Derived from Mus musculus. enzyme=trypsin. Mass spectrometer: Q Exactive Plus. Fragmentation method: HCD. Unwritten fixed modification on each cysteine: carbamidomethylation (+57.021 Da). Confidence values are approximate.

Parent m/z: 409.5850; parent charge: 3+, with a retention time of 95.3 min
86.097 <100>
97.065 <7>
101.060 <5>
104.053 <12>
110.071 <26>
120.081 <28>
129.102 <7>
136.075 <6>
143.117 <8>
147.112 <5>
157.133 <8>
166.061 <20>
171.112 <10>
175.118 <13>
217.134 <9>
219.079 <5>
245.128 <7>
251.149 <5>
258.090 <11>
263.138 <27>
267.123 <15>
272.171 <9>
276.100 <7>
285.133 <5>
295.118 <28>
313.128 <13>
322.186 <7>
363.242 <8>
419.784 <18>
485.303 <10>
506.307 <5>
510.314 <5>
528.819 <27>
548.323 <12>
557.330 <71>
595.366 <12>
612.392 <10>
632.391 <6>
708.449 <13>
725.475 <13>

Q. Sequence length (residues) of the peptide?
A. Number of residues: 11.

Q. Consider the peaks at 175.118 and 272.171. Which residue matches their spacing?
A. Here the gap is 97.053, a match for proline (P) with its residue mass of 97.053.

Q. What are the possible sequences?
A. LGSMILALRPR
Chance of being right: 99%

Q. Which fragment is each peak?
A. y1 +R 175.118, y2 +P 272.171, y5 +ALR 612.392, y6 +L 725.475, y6(2+) 363.242, y7(2+) +I 419.784, y8(2+) +M 485.303, y9(2+) +S 528.819, y10(2+) +G 557.330, b2 +LG 171.112, y5-17 595.366, y6-17 708.449, y10-18(2+) 548.323, a2 143.117, internal-SM 219.079, internal-GSM-18 258.090, internal-GSM 276.100, L/I immonium 86.097, M immonium 104.053